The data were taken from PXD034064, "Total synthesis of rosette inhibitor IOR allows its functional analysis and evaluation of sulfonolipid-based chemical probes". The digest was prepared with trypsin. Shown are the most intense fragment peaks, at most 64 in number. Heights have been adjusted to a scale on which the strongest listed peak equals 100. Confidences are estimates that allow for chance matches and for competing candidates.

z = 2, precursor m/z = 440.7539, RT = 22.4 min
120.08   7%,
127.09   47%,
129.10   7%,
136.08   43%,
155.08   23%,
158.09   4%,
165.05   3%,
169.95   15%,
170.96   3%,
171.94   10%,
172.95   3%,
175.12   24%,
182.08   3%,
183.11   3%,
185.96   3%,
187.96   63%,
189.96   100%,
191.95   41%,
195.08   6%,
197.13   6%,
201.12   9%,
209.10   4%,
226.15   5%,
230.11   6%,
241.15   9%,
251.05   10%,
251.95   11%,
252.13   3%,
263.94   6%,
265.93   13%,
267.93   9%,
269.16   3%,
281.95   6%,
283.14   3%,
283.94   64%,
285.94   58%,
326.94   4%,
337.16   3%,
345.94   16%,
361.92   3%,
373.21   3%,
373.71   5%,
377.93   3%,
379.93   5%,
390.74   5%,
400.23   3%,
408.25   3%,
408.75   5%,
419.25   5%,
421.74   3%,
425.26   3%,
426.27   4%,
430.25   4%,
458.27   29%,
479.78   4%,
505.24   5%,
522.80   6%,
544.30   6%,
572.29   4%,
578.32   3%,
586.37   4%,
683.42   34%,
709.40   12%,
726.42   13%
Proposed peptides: {"GPPK(+43.01)PVSR": "leaning"}
Peak labels:
127.09  a2
155.08  b2
158.09  y1-NH3
175.12  y1
252.13  b3
458.27  y4
709.40  y6-NH3
726.42  y6